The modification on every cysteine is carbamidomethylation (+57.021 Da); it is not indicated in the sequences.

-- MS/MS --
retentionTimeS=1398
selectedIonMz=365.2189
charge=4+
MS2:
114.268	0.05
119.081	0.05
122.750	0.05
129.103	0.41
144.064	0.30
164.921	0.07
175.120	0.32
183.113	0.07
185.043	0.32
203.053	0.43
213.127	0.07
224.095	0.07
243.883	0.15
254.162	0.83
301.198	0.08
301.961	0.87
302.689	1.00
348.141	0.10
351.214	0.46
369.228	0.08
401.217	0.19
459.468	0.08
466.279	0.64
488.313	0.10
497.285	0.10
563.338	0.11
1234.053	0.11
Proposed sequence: RRPPPPPPPPPPR
Estimated confidence: 99%
Modifications: none | Precursor mass error: +3.4 ppm | Intensity explained: 48% | Protein: Histone-lysine N-methyltransferase SETD1A (SETD1A, O15047) | Position in protein: 1401-1413 | Observed mass: 1456.846 Da | Residues whose order the peaks leave open: R1-P4
Assignments: 175.120 is y1, 254.162 is b4²⁺, 302.689 is b5²⁺, 351.214 is b6²⁺, 369.228 is y3, 466.279 is y4, 563.338 is y5

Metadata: The origin of the sample is Homo sapiens. Cleaved with trypsin. The method of fragmentation was HCD.